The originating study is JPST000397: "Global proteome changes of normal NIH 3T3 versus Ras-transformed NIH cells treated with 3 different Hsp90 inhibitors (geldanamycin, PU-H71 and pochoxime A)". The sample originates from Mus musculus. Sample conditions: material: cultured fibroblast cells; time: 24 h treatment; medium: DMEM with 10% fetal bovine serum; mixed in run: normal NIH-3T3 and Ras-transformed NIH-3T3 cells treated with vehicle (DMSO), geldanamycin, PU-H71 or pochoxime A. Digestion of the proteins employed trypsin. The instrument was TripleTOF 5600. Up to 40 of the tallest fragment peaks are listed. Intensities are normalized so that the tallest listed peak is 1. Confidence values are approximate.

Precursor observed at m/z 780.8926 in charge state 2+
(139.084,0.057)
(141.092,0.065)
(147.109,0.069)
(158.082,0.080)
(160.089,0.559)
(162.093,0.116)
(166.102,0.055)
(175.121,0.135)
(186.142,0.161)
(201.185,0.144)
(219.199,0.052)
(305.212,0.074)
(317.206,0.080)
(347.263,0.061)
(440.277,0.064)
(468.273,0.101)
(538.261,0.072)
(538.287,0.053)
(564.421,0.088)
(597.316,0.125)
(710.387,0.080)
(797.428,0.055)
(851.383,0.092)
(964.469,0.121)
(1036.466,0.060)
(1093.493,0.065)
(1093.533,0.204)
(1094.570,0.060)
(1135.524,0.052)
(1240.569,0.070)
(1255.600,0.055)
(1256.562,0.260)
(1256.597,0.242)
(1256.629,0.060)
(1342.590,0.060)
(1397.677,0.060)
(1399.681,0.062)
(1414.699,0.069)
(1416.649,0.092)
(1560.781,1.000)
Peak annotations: 175.121 [y1], 305.212 [cleaved tag], 440.277 [a1], 468.273 [b1], 538.261 [y4], 597.316 [b2], 797.428 [b4], 851.383 [y7], 964.469 [y8], 1093.533 [y9], 1094.570 [b7], 1560.781 [precursor]
Candidates:
  [+304.2054]-YEISPEAYER - 0.99
Elemental formula: C63[13C]7H105N16[15N]O23
Monoisotopic mass: 1559.7774 Da
Error: -4.4 ppm
Bonds covered: 7 of 9
From protein: Tubulin-folding cofactor B (Tbcb, Q9D1E6)
Organism: Mus musculus
Measured neutral mass: 1559.771 Da
Order not shown by the fragments: P5-E6, Y8-E9